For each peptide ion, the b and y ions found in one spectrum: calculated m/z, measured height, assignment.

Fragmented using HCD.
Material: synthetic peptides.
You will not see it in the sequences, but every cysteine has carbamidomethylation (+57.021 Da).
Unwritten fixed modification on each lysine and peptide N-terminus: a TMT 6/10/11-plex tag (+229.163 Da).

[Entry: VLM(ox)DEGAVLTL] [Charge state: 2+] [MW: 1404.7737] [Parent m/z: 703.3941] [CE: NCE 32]
#m/z (Th)	intensity	assignment
132.102	5	y1
233.150	42	y2
329.239	5	b1
346.234	4	y3
442.323	6	b2
589.358	14	b3
704.385	13	b4
833.428	8	b5
890.449	29	b6
961.486	100	b7
1060.555	65	b8
1173.639	17	b9

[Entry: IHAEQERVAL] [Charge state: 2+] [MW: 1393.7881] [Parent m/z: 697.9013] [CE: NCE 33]
#m/z (Th)	intensity	assignment
343.254	100	b1
404.729	5	b5++
458.309	26	y4
469.251	11	b6++
480.313	32	b2
526.778	37	y9++
547.301	53	b7++
551.350	16	b3
596.835	21	b8++
632.354	42	b9++
680.393	26	b4
715.410	21	y6
808.451	11	b5
844.452	16	y7
915.489	37	y8
937.494	16	b6
1052.548	95	y9

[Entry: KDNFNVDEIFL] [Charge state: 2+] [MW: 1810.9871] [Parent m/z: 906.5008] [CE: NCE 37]
#m/z (Th)	intensity	assignment
279.170	8	y2
539.308	40	b5++
587.428	3	b1
588.843	12	b6++
646.356	100	b7++
702.455	4	b2
710.877	51	b8++
767.419	4	b9++
816.498	3	b3
963.566	2	b4
1077.609	4	b5
1176.678	1	b6
1291.705	5	b7
1420.747	2	b8

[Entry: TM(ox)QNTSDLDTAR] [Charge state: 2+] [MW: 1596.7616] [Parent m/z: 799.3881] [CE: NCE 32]
#m/z (Th)	intensity	assignment
175.119	29	y1
246.156	6	y2
331.218	19	b1
347.204	100	y3
462.231	5	y4
478.253	6	b2
575.315	76	y5
606.312	4	b3
690.342	4	y6
720.355	5	b4
777.374	23	y7
821.402	5	b5
878.421	6	y8
908.435	4	b6
992.464	8	y9
1023.461	33	b7
1120.523	6	y10
1136.546	4	b8
1251.572	25	b9
1267.558	4	y11
1352.620	3	b10
1423.657	4	b11

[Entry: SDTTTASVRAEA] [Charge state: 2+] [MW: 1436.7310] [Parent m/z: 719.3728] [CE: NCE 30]
#m/z (Th)	intensity	assignment
219.098	3	y2
317.202	18	b1
432.229	98	b2
446.236	3	y4
533.277	9	b3
545.304	7	y5
574.809	70	b9++
610.328	17	b10++
632.336	9	y6
634.325	10	b4
674.849	100	b11++
703.373	5	y7
735.372	17	b5
804.421	11	y8
806.409	24	b6
893.441	19	b7
905.469	13	y9
992.510	10	b8
1006.516	67	y10
1121.543	12	y11

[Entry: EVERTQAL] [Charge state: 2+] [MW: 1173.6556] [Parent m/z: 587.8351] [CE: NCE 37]
#m/z (Th)	intensity	assignment
132.102	3	y1
203.139	3	y2
359.213	4	b1
372.216	4	b4++
422.740	2	b5++
458.281	4	b2
486.769	4	b6++
522.288	3	b7++
587.324	15	b3
588.346	100	y5
717.389	1	y6
816.457	4	y7

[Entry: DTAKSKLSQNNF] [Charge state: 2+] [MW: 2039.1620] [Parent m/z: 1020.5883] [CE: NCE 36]
#m/z (Th)	intensity	assignment
345.197	40	b1
446.245	14	b2
517.282	10	b3
659.919	45	b6++
716.461	57	b7++
759.977	42	b8++
797.969	7	y10++
824.006	41	b9++
848.493	100	y11++
874.540	36	b4
881.027	71	b10++
938.049	65	b11++
961.572	11	b5
1079.605	11	y7
1166.637	15	y8
1318.830	8	b6
1523.895	10	y9
1594.932	8	y10

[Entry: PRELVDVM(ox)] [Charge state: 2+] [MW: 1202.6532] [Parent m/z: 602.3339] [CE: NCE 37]
#m/z (Th)	intensity	assignment
166.053	13	y1
265.122	3	y2
363.229	5	b4++
412.763	6	b5++
470.277	100	b6++
519.811	7	b7++
612.367	3	b3
725.451	4	b4
824.519	4	b5
939.546	25	b6
1038.615	2	b7

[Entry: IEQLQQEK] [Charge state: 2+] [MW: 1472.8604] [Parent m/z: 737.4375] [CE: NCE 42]
#m/z (Th)	intensity	assignment
343.254	35	b1
376.276	100	y1
472.297	57	b2
505.318	29	y2
600.355	78	b3
633.377	27	y3
713.440	18	b4
761.435	16	y4
841.498	19	b5
874.520	15	y5
969.557	12	b6

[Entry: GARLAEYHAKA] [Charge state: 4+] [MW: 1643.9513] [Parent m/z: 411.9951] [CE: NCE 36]
#m/z (Th)	intensity	assignment
257.669	5	b3++
287.192	1	b1
328.208	9	y4++
349.729	7	b5++
358.229	3	b2
376.543	8	b8+++
409.740	2	y5++
414.250	100	b6++
447.313	43	y2
495.782	67	b7++
509.780	1	y7++
518.350	44	y3
564.312	11	b8++
599.830	1	b9++
655.409	2	y4
827.494	5	b6
990.557	2	b7

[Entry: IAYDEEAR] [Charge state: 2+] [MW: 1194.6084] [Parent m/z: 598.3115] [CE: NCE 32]
#m/z (Th)	intensity	assignment
175.119	39	y1
246.156	100	y2
343.254	32	b1
375.199	19	y3
414.291	24	b2
504.241	74	y4
577.355	15	b3
619.268	7	y5
692.382	95	b4
782.332	12	y6
821.424	52	b5
853.369	54	y7
950.467	80	b6
1021.504	23	b7

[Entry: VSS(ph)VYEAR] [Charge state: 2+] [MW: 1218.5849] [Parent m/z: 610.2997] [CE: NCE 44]
#m/z (Th)	intensity	assignment
175.119	81	y1
246.156	100	y2
329.239	32	b1
375.199	7	y3
416.271	9	b2
538.262	5	y4
637.330	4	y5

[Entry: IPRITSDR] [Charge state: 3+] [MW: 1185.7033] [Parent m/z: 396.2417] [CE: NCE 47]
#m/z (Th)	intensity	assignment
175.119	100	y1
290.146	7	y2
298.708	13	b3++
343.254	96	b1
377.178	14	y3
422.735	6	y7++
478.226	29	y4
591.310	17	y5